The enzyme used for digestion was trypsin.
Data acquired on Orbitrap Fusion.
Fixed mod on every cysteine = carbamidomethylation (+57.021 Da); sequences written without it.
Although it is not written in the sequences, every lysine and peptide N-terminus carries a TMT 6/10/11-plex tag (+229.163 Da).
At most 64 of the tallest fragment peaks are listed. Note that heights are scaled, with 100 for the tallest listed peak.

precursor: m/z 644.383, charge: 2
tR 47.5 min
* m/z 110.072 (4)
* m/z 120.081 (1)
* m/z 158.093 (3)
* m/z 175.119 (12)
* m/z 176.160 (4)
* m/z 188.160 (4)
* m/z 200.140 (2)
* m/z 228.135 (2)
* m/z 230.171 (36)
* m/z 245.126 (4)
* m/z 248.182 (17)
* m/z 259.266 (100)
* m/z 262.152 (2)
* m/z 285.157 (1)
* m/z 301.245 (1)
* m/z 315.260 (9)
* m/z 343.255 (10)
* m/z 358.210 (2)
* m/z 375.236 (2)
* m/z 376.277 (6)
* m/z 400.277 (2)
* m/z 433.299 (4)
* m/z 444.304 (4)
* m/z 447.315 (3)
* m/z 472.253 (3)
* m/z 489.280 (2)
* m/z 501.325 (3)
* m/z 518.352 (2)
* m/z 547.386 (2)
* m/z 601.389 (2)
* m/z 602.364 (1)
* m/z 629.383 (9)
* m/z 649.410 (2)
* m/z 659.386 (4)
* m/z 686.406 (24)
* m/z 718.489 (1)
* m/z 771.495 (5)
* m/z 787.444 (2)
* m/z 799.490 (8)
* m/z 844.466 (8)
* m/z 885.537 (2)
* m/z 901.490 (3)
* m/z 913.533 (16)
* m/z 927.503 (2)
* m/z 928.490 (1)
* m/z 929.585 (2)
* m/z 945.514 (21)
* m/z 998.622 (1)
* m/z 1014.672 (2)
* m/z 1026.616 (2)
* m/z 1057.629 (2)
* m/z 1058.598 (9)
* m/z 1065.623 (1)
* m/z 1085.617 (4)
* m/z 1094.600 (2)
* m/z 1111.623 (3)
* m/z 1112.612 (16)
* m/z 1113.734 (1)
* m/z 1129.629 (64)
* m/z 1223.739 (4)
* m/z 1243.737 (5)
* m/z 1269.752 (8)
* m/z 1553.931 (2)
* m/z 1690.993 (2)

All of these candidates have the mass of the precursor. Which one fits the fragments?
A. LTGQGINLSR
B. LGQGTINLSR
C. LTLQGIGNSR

Answer: A
Compare the matched b and y ions: 17 for A, 12 for B and 7 for C.

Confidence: 0.99
Peak identities: 175.119 = y1, 262.152 = y2, 375.236 = y3, 489.280 = y4, 602.364 = y5, 659.386 = y6, 787.444 = y7, 844.466 = y8, 945.514 = y9, 343.255 = b1, 444.304 = b2, 501.325 = b3, 629.383 = b4, 686.406 = b5, 799.490 = b6, 913.533 = b7, 1026.616 = b8, 158.093 = y1-NH3, 245.126 = y2-NH3, 358.210 = y3-NH3, 472.253 = y4-NH3, 927.503 = y9-H2O, 928.490 = y9-NH3, 315.260 = a1, 601.389 = a4, 771.495 = a6, 885.537 = a7, 998.622 = a8, 285.157 = internal-GIN, 230.171 = cleaved tag